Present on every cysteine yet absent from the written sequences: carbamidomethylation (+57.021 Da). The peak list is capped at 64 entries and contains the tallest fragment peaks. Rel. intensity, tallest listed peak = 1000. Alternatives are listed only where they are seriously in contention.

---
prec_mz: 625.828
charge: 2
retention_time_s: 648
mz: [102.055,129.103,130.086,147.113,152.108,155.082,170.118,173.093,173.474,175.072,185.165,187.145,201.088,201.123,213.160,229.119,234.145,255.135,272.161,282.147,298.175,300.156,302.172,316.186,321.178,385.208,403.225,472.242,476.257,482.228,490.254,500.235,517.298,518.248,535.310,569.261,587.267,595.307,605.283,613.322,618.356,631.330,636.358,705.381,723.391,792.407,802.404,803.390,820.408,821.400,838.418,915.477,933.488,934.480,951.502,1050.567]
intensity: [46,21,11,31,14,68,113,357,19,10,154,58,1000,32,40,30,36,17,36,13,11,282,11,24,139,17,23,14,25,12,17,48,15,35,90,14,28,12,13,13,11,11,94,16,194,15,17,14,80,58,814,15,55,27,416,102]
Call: AEVLDSTK(+86.04)SSK (probable)
Calculated mass: 1249.6402 Da
Matched intensity: 87%
Bonds covered: 9 of 10
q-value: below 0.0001
Observed mass: 1249.641 Da
Residues whose order the peaks leave open: A1-E2
Peak assignments: [(102.055, "Imm-E"), (129.103, "y1-H2O"), (130.086, "y1-NH3"), (147.113, "y1"), (173.093, "a2"), (175.072, "internal SS"), (185.165, "internal VL-CO"), (201.088, "b2"), (201.123, "internal EV-CO"), (213.160, "internal VL"), (229.119, "internal EV"), (234.145, "y2"), (272.161, "a3"), (282.147, "b3-H2O"), (298.175, "internal TK(+86.04)-H2O"), (300.156, "b3"), (302.172, "internal K(+86.04)S"), (316.186, "internal TK(+86.04)"), (321.178, "y3"), (476.257, "y8++"), (490.254, "internal STK(+86.04)S"), (517.298, "y4-H2O"), (518.248, "internal DSTK(+86.04)"), (535.310, "y4"), (636.358, "y5"), (705.381, "y6-H2O"), (723.391, "y6"), (820.408, "y7-H2O"), (838.418, "y7"), (933.488, "y8-H2O"), (934.480, "y8-NH3"), (951.502, "y8"), (1050.567, "y9")]

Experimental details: Species of origin: Mus musculus. Proteolytic enzyme: trypsin. Instrument = Q Exactive Plus; fragmentation = HCD.